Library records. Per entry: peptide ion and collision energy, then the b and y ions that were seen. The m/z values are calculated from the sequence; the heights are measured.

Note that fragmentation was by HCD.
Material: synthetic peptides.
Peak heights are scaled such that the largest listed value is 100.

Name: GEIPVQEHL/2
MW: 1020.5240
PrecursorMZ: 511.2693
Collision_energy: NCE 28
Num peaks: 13
132.102 5 y1
187.071 24 b2
269.161 8 y2
300.155 8 b3
361.695 46 y6++
398.203 3 y3
418.237 10 y7++
445.722 7 b8++
526.262 6 y4
625.330 6 y5
722.383 100 y6
835.467 5 y7
890.437 2 b8

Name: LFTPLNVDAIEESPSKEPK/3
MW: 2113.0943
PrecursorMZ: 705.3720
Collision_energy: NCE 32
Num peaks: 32
147.113 8 y1
244.166 79 y2
261.160 100 b2
343.198 12 y6++
362.207 28 b3
373.208 7 y3
386.714 11 y7++
451.235 3 y8++
501.303 4 y4
515.756 6 y9++
572.298 4 y10++
588.335 6 y5
607.817 5 y11++
665.330 12 y12++
685.388 53 y6
686.387 16 b6
714.864 10 y13++
771.886 38 y14++
772.420 57 y7
828.428 19 y15++
876.954 73 y16++
901.463 30 y8
927.478 37 y17++
1001.012 2 y18++
1030.505 54 y9
1143.589 23 y10
1214.626 22 y11
1329.653 39 y12
1428.722 11 y13
1429.721 7 b13
1542.765 9 y14
1655.849 2 y15

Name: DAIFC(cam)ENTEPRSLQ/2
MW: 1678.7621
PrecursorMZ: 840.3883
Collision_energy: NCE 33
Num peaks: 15
147.076 14 y1
187.071 23 b2
260.160 2 y2
300.155 46 b3
447.224 6 b4
503.294 4 y4
600.346 100 y5
607.254 1 b5
729.389 15 y6
736.297 1 b6
830.437 16 y7
944.480 24 y8
1073.522 23 y9
1233.553 23 y10
1380.621 13 y11

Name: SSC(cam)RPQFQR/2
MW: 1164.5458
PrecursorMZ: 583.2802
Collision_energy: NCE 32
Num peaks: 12
175.071 10 b2
175.119 61 y1
303.178 7 y2
416.233 6 y6++
432.195 6 b7++
450.246 10 y3
491.203 37 b4
496.224 12 b8++
675.357 100 y5
716.314 16 b6
863.383 14 b7
991.441 34 b8

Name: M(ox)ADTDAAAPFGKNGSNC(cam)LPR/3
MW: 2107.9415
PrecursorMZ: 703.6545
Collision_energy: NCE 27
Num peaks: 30
175.119 2 y1
219.080 34 b2
272.172 7 y2
334.107 18 b3
385.256 2 y3
435.154 8 b4
523.264 2 y9++
545.286 3 y4
550.181 7 b5
551.775 9 y10++
621.218 5 b6
625.309 4 y11++
659.329 3 y5
673.835 100 y12++
692.256 5 b7
709.354 43 y13++
744.872 27 y14++
746.361 3 y6
763.293 6 b8
780.391 31 y15++
803.383 11 y7
837.904 33 y16++
888.428 39 y17++
917.426 20 y8
945.942 57 y18++
981.460 19 y19++
1045.521 2 y9
1102.542 7 y10
1249.611 2 y11
1346.663 13 y12

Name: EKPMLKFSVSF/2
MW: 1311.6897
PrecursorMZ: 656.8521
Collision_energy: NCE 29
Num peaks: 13
166.086 13 y1
253.118 32 y2
258.145 3 b2
528.283 62 y9++
574.313 3 b10++
592.331 8 y10++
599.322 7 b5
714.382 13 y6
827.466 17 y7
958.507 8 y8
1055.559 100 y9
1060.586 3 b9
1147.618 2 b10

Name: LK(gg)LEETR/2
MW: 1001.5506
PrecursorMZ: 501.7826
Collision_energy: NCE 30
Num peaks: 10
175.119 4 y1
276.167 18 y2
356.229 13 b2
405.209 9 y3
445.241 20 y6++
469.313 4 b3
534.252 24 y4
647.336 100 y5
727.398 2 b5
889.474 15 y6

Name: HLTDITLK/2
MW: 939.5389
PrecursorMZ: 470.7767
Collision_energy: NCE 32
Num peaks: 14
147.113 73 y1
251.150 100 b2
260.197 36 y2
341.182 8 b6++
352.198 14 b3
361.245 25 y3
467.225 54 b4
474.329 31 y4
580.309 42 b5
589.356 9 y5
681.357 38 b6
690.403 83 y6
794.441 6 b7
803.487 51 y7

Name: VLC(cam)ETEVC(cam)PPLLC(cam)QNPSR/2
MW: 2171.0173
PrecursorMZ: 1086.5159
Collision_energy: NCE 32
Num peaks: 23
175.119 4 y1
213.160 4 b2
359.204 12 y3
373.190 10 b3
473.247 5 y4
502.233 4 b4
542.782 2 y9++
591.308 9 y10++
603.281 4 b5
671.324 1 y11++
732.323 11 b6
761.336 13 y6
831.392 6 b7
874.420 9 y7
991.422 3 b8
1084.557 10 y9
1181.609 100 y10
1341.640 57 y11
1440.709 18 y12
1569.751 8 y13
1571.727 1 b13
1670.799 6 y14
1799.841 3 y15

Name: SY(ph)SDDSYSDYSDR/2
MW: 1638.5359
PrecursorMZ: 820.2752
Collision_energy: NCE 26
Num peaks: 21
175.119 11 y1
290.146 7 y2
331.069 100 b2
377.178 31 y3
418.101 27 b3
533.128 26 b4
540.241 29 y4
648.155 26 b5
655.268 26 y5
735.187 12 b6
742.300 87 y6
776.759 2 y12++
898.250 7 b7
905.364 50 y7
985.282 2 b8
992.396 45 y8
1100.309 8 b9
1107.422 30 y9
1222.449 29 y10
1263.373 2 b10
1309.481 83 y11

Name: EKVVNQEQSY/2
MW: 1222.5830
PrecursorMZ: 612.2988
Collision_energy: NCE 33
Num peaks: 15
182.081 100 y1
258.145 20 b2
269.113 78 y2
349.695 2 b6++
357.213 40 b3
397.172 8 y3
414.217 3 b7++
456.282 25 b4
521.762 2 b9++
526.214 2 y4
654.273 2 y5
698.383 13 b6
827.426 17 b7
955.484 16 b8
1042.516 7 b9

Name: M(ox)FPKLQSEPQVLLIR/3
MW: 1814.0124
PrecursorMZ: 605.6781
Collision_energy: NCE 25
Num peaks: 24
175.119 3 y1
288.203 4 y2
295.111 13 b2
381.204 2 b6++
401.287 8 y3
419.779 100 y7++
424.720 4 b7++
489.242 11 b8++
514.371 22 y4
537.768 3 b9++
601.797 6 b10++
613.440 24 y5
633.343 2 b5
651.332 4 b11++
707.874 1 b12++
741.498 10 y6
760.962 37 y13++
761.401 4 b6
834.496 3 y14++
838.551 60 y7
848.433 4 b7
967.594 1 y8
977.476 27 b8
1054.625 3 y9

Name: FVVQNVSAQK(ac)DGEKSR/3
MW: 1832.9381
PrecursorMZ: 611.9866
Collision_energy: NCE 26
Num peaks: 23
247.144 28 b2
262.151 1 y2
288.659 1 y5++
346.213 4 b3
390.246 1 y3
474.271 1 b4
495.254 2 y8++
530.773 4 y9++
574.289 25 y10++
576.310 4 y5
588.314 1 b5
623.823 12 y11++
680.844 43 y12++
687.382 2 b6
691.337 4 y6
744.874 41 y13++
794.408 100 y14++
843.942 7 y15++
861.442 3 y7
989.501 2 y8
1060.538 2 y9
1147.570 5 y10
1360.682 1 y12

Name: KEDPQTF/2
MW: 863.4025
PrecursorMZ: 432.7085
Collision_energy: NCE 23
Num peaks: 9
166.086 100 y1
258.145 5 b2
267.134 77 y2
299.645 15 b5++
350.169 17 b6++
373.172 53 b3
492.245 11 y4
598.283 91 b5
699.331 55 b6